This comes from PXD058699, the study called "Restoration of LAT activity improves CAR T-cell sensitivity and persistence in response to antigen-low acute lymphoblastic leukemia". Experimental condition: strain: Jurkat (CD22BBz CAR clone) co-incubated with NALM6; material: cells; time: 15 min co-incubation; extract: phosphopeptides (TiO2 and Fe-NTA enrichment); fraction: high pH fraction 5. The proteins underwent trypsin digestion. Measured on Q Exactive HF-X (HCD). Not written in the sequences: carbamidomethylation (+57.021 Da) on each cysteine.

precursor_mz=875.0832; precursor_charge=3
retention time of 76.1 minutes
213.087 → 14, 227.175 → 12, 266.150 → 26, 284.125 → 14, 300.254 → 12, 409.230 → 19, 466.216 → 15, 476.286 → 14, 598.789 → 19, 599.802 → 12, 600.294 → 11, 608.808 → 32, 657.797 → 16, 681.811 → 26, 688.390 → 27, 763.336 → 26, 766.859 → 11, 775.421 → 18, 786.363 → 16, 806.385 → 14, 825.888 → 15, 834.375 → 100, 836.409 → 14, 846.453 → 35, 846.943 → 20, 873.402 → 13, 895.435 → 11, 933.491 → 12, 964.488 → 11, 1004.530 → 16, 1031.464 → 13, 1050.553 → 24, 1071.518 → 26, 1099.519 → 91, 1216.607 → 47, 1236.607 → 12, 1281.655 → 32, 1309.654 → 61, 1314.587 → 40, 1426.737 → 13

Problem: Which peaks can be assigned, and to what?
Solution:
409.230,y3 +PHR
786.363,y6 +PLS[Phospho]
873.402,y7 +S
1031.464,y9 +SA
1314.587,y12 +PDA
657.797,y12++
895.435,y17++
763.336,b6
834.375,b7 +A
466.216,b8++ +P
1099.519,b10 +PA
598.789,b11++ +P
1309.654,b12 +L
688.390,y6-H3PO4
775.421,y7-H3PO4
846.453,y8-H3PO4
933.491,y9-H3PO4
1004.530,y10-H3PO4
1216.607,y12-H3PO4
608.808,y12-H3PO4++
1426.737,y14-H3PO4
806.385,a7
1071.518,a10
1281.655,a12
213.087,int PD
266.150,int APP
284.125,int PDA
476.286,int PPAPL

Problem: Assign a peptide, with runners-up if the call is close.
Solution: RDFTNEAPPAPLPDASASPLS[Phospho]PHR
How sure: secure

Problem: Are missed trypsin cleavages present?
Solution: 1, namely after R1.

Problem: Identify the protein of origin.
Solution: Myosin phosphatase Rho-interacting protein (MPRIP, Q6WCQ1), residues 345 to 368.

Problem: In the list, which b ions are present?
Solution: b6, b7, b8, b10, b11 and b12.

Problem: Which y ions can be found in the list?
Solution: y3, y6, y7, y9, y12 and y17.